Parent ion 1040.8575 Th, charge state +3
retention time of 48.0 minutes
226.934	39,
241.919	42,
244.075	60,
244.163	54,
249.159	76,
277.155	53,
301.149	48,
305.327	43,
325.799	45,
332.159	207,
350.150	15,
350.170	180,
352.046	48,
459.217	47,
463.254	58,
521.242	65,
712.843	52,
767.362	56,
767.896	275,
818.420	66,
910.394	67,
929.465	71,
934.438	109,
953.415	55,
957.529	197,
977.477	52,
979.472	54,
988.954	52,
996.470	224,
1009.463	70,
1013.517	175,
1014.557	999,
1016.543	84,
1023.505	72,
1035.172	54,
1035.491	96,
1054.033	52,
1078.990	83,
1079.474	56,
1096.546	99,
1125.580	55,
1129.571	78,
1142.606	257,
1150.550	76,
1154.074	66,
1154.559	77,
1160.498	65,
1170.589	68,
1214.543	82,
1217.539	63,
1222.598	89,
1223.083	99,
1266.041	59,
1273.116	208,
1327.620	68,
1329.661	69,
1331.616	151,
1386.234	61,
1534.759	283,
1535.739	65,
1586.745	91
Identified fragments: y9 1014.557, y10 +Q 1142.606, y14++ 767.896, y21++ 1096.546, y22++ +D 1154.074, y23++ +H 1222.598, y24++ +T 1273.116, y25++ +L 1329.661, b3 +VSY 350.170, b4 +I 463.254, b8 929.465, b10 +SI 1129.571, b15 1586.745, y10-NH3 1125.580, b3-H2O 332.159, prec-NH3+++ 1035.172, int YI-CO 249.159, int YI 277.155
Matches: {"VSYILTHDSIGVGEDGPTHQPVE(+57.02)TVSGLR": 0.35}
Observed mass: 3119.551 Da

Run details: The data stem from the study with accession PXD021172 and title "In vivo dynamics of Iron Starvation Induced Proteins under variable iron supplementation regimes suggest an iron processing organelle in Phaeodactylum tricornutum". In terms of species, the sample is from Phaeodactylum tricornutum. Experimental condition: material: cells. The sample was digested using trypsin. Spectrometer: Q Exactive Plus.